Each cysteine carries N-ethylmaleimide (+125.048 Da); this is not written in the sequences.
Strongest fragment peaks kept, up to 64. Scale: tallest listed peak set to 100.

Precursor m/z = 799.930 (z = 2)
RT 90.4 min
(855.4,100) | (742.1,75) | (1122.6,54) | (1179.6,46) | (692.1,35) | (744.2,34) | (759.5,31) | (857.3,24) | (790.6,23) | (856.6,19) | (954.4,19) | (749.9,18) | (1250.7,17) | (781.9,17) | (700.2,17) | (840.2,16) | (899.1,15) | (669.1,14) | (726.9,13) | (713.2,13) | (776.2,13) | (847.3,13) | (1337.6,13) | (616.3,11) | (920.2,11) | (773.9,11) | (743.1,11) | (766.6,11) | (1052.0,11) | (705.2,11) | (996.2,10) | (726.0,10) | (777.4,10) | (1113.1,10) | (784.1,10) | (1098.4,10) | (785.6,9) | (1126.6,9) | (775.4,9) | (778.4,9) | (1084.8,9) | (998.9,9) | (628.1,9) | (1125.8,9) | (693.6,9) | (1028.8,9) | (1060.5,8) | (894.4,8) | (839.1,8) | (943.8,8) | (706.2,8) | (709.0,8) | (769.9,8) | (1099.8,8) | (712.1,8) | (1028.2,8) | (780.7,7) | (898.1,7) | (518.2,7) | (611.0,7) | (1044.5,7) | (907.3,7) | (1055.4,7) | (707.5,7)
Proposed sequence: NFSAGPAVLPEEVLR
Confidence: firm
Modifications: none; Elemental formula: C72H115N19O22; Theoretical neutral mass: 1597.8464 Da; Intensity explained: 33%; Bonds covered: 6 of 14; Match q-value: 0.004; Observed mass: 1597.845 Da; Peptide ends: one end was not made by the enzyme; Stretches of unproven order: N1-F2, P6-V8, P10-R15
Annotation: 855.4 y7, 1122.6 y10, 1179.6 y11, 1250.7 y12, 1337.6 y13, 744.2 b8, 857.3 b9, 1055.4 a11, 954.4 b10 or y8, 856.6 y7 isotope

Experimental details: Proteins were proteolysed with trypsin. MS2 spectra: CID, acquired on Orbitrap Fusion Lumos. Low-resolution MS/MS; allow 0.5 m/z on fragment masses.